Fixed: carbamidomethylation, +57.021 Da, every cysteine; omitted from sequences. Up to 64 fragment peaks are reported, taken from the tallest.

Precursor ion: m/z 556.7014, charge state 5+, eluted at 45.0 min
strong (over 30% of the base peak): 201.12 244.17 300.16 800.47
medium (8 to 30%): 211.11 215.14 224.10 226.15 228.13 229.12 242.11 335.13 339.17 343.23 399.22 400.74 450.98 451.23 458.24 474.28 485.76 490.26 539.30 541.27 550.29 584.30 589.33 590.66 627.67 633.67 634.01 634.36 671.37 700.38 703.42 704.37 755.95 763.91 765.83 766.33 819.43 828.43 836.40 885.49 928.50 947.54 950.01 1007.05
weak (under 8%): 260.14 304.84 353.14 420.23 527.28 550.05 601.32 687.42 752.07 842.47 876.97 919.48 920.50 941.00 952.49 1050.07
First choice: AVEVQGPSLESGDHGKIKFPTMKVPK - 0.99
PTMs: none
Theoretical neutral mass: 2778.4738 Da
Mass error: -1.2 ppm
Cleavages seen: 15 of 25
Order not fixed by the main ion series: A1-E3, S11-D13, G15-K18, T21-K23, P25-K26
Matched peaks: 201.12 (internal-SL) | 211.11 (internal-VE-H2O) | 224.10 (internal-GPS-H2O) | 226.15 (y2-H2O) | 228.13 (internal-VQ) | 229.12 (internal-VE) | 242.11 (internal-GPS) | 244.17 (y2) | 260.14 (internal-MK) | 300.16 (b3) | 343.23 (y3) | 399.22 (b4) | 400.74 (y7^2) | 458.24 (internal-PTMK) | 474.28 (y8^2) | 527.28 (b5) | 584.30 (b6) | 590.66 (y16^3) | 633.67 (y17^3) | 634.01 (y17^3 13C) | 671.37 (y18^3) | 687.42 (y12^2) | 700.38 (y19^3) | 703.42 (y6) | 755.95 (y13^2) | 800.47 (y7) | 876.97 (y16-NH3^2) | 885.49 (y16^2) | 941.00 (y17-H2O^2) | 947.54 (y8) | 950.01 (y17^2) | 1050.07 (y19^2)

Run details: The sample derives from Homo sapiens. Experimental condition: clinical group: rheumatoid arthritis; material: CD14+ monocytes; method: LC-MS/MS Q Exactive. enzyme=trypsin. Fragmented by HCD.